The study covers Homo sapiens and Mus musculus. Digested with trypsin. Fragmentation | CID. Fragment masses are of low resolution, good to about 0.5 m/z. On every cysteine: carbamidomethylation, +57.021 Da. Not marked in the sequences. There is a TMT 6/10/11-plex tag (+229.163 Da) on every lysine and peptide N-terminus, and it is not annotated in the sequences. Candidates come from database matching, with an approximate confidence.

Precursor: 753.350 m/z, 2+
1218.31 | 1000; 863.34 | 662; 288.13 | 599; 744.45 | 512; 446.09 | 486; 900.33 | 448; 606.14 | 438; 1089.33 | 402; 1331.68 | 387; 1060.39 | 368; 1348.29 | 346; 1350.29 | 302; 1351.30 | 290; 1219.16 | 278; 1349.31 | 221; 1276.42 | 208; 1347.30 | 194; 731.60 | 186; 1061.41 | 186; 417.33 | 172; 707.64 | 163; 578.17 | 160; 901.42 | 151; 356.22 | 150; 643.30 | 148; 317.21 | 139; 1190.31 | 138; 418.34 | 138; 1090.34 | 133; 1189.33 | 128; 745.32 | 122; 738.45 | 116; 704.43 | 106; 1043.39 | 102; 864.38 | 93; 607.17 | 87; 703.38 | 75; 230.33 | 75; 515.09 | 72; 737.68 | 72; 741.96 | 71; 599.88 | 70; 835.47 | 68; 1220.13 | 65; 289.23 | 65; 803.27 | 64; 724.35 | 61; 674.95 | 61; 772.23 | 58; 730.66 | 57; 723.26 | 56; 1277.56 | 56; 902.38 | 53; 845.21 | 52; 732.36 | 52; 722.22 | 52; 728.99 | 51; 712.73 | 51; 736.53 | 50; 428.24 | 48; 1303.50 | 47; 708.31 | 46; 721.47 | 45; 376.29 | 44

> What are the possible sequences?
#1 SECPCPEEIR	high, 99%

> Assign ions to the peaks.
288.13 y2, 317.21 b1, 417.33 y3, 428.24 b2-H2O, 446.09 b2, 578.17 a3, 606.14 b3, 607.17 b3+i, 643.30 y5, 703.38 b4, 744.45 parent-H2O²⁺, 803.27 y6, 845.21 b5-H2O, 863.34 b5, 864.38 b5+i, 900.33 y7, 901.42 y7+i, 1043.39 y8-NH3, 1060.39 y8, 1061.41 y8+i, 1089.33 b7, 1090.34 b7+i, 1189.33 y9, 1218.31 b8, 1219.16 b8+i, 1303.50 a9, 1331.68 b9